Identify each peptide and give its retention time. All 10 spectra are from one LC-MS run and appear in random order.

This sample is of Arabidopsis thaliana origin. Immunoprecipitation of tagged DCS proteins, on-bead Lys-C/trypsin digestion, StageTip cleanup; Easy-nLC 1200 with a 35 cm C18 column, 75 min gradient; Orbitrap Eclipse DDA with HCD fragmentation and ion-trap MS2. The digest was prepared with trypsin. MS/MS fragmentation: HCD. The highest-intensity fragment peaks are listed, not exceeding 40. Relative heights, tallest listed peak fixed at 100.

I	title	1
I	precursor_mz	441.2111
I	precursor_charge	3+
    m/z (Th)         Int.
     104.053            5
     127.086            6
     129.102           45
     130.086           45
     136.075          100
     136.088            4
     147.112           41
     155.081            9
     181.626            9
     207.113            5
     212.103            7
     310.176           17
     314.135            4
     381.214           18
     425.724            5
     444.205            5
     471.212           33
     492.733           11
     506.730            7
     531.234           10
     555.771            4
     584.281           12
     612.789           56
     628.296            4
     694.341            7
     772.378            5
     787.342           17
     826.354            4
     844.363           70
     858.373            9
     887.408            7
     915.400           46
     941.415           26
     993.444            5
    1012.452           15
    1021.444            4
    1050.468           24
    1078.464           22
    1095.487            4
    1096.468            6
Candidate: PGGMERPTDAYK
Certainty: 99%
Interpreted peaks:
Imm-M	104.053
a2	127.086
y1-H2O	129.102
y1-NH3	130.086
Imm-Y	136.075
y1	147.112
b2	155.081
b3	212.103
y2	310.176
int(PTD)	314.135
y3	381.214
y7++	425.724
b9++	471.212
b10++	506.730
y9++	555.771
y10++	584.281
y11++	612.789
y6	694.341
b9	941.415
b10	1012.452
RT (min): 24.9

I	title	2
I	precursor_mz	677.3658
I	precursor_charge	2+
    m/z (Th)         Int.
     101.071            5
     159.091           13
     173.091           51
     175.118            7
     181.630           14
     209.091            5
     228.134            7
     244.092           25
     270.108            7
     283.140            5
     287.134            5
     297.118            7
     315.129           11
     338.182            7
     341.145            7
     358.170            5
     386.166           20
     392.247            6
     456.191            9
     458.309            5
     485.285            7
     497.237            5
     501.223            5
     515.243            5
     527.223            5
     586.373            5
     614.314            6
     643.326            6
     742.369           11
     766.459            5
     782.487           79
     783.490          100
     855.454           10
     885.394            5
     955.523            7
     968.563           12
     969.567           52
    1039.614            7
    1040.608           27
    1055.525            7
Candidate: GDAAAWPVQGLIR
Certainty: 99%
Interpreted peaks:
Imm-Q	101.071
Imm-W	159.091
y1	175.118
b3	244.092
a4	287.134
b4-H2O	297.118
b4	315.129
a5	358.170
b5	386.166
y4	458.309
y7	782.487
y8	968.563
RT (min): 92.3

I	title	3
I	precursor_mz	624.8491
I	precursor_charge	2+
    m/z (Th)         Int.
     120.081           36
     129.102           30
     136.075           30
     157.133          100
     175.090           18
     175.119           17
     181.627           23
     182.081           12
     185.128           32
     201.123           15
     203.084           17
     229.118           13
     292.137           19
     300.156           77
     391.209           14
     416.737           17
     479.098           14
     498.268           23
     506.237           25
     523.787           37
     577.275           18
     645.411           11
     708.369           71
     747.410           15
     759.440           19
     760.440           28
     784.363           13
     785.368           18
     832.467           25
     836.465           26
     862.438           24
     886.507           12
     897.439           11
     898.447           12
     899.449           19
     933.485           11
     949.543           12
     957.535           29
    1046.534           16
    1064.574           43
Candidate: AIDLKPGHVDAL
Certainty: 99%
Interpreted peaks:
a2	157.133
b2	185.128
int(ID-CO)	201.123
int(ID)	229.118
b3	300.156
int(PGHV)	391.209
b8++	416.737
int(PGHVD)	506.237
b10++	523.787
int(PGHVDA)	577.275
y7	708.369
b8	832.467
y8	836.465
y9	949.543
y10	1064.574
RT (min): 61.3

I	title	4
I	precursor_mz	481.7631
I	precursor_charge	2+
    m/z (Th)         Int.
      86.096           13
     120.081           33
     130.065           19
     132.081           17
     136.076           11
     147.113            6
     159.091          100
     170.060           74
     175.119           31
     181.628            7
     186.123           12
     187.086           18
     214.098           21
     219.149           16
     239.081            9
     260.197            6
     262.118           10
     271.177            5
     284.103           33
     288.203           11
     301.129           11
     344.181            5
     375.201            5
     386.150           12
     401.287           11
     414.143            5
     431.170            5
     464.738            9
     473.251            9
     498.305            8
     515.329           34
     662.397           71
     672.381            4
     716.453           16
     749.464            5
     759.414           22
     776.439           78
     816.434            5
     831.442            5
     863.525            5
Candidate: WNFNLIR
Certainty: 99%
Interpreted peaks:
Imm-L/I	86.096
Imm-F	120.081
Imm-W	159.091
y1	175.119
int(NF)	262.118
y2-NH3	271.177
b2-NH3	284.103
y2	288.203
b2	301.129
int(FNL)	375.201
y3	401.287
b3-NH3	431.170
precursor-NH3++	473.251
y4-NH3	498.305
y4	515.329
y5	662.397
y6-NH3	759.414
y6	776.439
RT (min): 88.3

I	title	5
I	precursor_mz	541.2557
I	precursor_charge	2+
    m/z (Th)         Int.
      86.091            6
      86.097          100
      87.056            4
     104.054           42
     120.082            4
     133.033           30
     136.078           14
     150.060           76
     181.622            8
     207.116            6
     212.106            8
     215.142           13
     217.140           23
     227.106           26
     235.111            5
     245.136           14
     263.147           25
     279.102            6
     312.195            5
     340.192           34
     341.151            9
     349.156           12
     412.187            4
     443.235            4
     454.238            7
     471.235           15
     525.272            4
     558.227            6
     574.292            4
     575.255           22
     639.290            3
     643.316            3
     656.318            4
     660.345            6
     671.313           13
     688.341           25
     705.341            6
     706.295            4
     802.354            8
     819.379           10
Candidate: YANPEIMIM
Certainty: 99%
Interpreted peaks:
Imm-L/I	86.097
Imm-N	87.056
Imm-M	104.054
Imm-Y	136.078
y1	150.060
a2	207.116
int(NP)	212.106
int(PE)	227.106
b2	235.111
y2-H2O	245.136
y2	263.147
int(PEI)	340.192
int(NPE)	341.151
b3	349.156
int(ANPE)	412.187
int(NPEI)	454.238
int(PEIM)	471.235
b5-NH3	558.227
b5	575.255
a6	660.345
b6-NH3	671.313
b6	688.341
b7-NH3	802.354
b7	819.379
RT (min): 95.9

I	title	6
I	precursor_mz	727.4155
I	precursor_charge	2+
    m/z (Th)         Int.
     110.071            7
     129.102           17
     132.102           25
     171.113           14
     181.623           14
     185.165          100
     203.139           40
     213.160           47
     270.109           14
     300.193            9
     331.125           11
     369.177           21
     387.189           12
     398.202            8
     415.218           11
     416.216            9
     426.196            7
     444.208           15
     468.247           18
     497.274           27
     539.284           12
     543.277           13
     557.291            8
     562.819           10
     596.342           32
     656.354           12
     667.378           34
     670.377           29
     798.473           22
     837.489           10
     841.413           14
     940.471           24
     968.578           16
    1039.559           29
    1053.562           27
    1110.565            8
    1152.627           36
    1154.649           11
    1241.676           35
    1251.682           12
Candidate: LVSDAGIKPGDVVAL
Certainty: 99%
Interpreted peaks:
y1	132.102
int(GI)	171.113
a2	185.165
y2	203.139
b2	213.160
int(PGD)	270.109
b3	300.193
int(SDAG)	331.125
int(PGDV)	369.177
int(KPGD)	398.202
b4	415.218
b5-H2O	468.247
int(PGDVVA)	539.284
b6	543.277
y7	670.377
y8	798.473
y10	968.578
b11	1053.562
b12	1152.627
y12	1154.649
y13	1241.676
RT (min): 88.1

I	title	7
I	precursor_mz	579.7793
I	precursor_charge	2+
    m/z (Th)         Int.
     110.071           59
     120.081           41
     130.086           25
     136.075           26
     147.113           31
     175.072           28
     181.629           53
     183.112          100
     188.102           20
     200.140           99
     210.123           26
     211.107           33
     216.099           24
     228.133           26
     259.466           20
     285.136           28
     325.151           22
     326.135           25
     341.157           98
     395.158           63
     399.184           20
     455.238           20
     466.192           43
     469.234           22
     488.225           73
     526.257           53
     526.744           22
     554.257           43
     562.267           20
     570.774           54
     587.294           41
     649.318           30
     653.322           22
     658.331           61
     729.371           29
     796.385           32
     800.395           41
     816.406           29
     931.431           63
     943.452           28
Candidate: QVDSAAVFHNA
Certainty: 99%
Interpreted peaks:
Imm-H	110.071
Imm-F	120.081
a2	200.140
b2-H2O	210.123
b2-NH3	211.107
b2	228.133
int(FH)	285.136
b3-H2O	325.151
b3-NH3	326.135
y3	341.157
int(AVFH)	455.238
b9-H2O++	469.234
y4	488.225
b10-H2O++	526.257
b10-NH3++	526.744
b6-H2O	554.257
precursor-H2O++	570.774
y5	587.294
b7-H2O	653.322
y6	658.331
y7	729.371
b8-H2O	800.395
y8	816.406
y9	931.431
RT (min): 43.5

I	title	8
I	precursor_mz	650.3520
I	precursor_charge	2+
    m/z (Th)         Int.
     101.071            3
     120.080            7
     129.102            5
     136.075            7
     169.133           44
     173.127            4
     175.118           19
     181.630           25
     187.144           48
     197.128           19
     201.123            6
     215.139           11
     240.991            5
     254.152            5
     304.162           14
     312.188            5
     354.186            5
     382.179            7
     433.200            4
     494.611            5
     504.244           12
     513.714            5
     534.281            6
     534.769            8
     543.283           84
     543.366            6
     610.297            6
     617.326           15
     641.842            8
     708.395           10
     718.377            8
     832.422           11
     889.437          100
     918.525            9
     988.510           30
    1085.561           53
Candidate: TLPVGNTIAEER
Certainty: 90%
Interpreted peaks:
y1	175.118
a2	187.144
b2-H2O	197.128
b2	215.139
int(PVG)	254.152
y2	304.162
b3	312.188
y3	433.200
y4	504.244
y10-H2O++	534.281
y10-NH3++	534.769
y10++	543.283
y5	617.326
precursor-NH3++	641.842
y6	718.377
y7	832.422
y8	889.437
y9	988.510
y10	1085.561
RT (min): 51.9

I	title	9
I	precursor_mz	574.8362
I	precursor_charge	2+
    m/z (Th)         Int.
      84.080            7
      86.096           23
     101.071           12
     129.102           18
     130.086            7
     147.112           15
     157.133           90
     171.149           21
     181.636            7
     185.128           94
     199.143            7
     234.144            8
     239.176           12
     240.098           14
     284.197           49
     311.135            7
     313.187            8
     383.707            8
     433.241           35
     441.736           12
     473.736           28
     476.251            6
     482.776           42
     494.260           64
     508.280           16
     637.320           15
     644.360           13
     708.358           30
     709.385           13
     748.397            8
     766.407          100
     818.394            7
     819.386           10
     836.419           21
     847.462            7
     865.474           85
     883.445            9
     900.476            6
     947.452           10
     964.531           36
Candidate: ALVVGSKPYSK
Certainty: 99%
Interpreted peaks:
Imm-K-NH3	84.080
Imm-L/I	86.096
y1-H2O	129.102
y1-NH3	130.086
y1	147.112
a2	157.133
int(VV-CO)	171.149
b2	185.128
int(VV)	199.143
y2	234.144
b3	284.197
int(SKP)	313.187
y7++	383.707
y8++	433.241
y4-H2O	476.251
y9++	482.776
y4	494.260
y6	709.385
y7-H2O	748.397
y7	766.407
y8-H2O	847.462
y8	865.474
RT (min): 27.3

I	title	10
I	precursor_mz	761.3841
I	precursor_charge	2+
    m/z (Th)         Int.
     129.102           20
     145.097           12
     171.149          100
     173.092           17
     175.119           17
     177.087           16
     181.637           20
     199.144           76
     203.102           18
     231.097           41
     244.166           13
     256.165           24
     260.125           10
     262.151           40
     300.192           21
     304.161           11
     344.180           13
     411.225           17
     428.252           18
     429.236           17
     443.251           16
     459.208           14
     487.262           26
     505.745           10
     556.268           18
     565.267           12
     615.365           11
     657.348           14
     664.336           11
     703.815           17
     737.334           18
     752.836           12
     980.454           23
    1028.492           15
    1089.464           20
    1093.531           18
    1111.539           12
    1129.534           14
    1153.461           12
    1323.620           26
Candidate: VVTELDKPSSSTTAS
Certainty: 99%
Interpreted peaks:
int(TA-CO)	145.097
a2	171.149
int(TA)	173.092
y2	177.087
b2	199.144
int(TT)	203.102
int(TE)	231.097
y3-H2O	260.125
b3	300.192
int(TEL)	344.180
b4-H2O	411.225
b4	429.236
int(VTEL)	443.251
int(TELD)	459.208
b6	657.348
b13-H2O++	664.336
y8	737.334
y10	980.454
y11	1093.531
y13	1323.620
RT (min): 34.0